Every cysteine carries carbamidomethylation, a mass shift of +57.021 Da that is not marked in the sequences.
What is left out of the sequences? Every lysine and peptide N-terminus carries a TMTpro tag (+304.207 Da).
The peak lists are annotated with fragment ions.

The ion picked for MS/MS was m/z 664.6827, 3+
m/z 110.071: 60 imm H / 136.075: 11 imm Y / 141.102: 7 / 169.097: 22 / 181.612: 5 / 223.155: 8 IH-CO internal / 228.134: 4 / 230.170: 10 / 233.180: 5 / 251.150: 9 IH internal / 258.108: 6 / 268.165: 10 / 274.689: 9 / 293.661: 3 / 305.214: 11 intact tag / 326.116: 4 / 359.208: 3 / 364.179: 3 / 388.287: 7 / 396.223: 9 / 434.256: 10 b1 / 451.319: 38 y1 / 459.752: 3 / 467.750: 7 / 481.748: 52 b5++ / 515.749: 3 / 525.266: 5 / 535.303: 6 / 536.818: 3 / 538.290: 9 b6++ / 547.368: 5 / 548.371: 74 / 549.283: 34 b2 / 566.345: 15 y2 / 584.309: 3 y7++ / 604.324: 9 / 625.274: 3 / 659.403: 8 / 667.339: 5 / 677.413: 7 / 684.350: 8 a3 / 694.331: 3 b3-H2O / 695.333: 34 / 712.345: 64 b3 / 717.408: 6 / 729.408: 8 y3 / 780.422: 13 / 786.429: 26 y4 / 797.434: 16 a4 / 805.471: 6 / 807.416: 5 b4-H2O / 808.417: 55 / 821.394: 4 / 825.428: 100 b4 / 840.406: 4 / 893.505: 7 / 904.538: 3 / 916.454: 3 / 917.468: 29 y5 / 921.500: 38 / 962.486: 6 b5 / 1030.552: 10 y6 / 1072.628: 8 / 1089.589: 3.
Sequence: EDYIHLMGYDK
Certainty: 99%
Chemical formula: C78[13C]14H140N16[15N]4O26S | Calculated mass: 1991.0319 Da | Error: -2.8 ppm | Intensity explained: 55% | Cleavages seen: 10 of 10 | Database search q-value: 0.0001 | Protein: Transmembrane protein 70, mitochondrial (TMEM70, Q9BUB7) | Position in protein: 230-240 | Measured neutral mass: 1991.026 Da | Residues whose order the peaks leave open: none

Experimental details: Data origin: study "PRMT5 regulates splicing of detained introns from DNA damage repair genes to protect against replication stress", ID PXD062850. The sample material stems from Homo sapiens. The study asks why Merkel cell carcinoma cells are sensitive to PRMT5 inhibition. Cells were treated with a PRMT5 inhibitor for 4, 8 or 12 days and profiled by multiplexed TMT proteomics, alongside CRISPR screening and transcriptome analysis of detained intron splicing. Recorded for this sample: material: Merkel cell carcinoma cells. The sample was digested using trypsin. The mass spectrometer used was Orbitrap Eclipse, with HCD as the fragmentation method.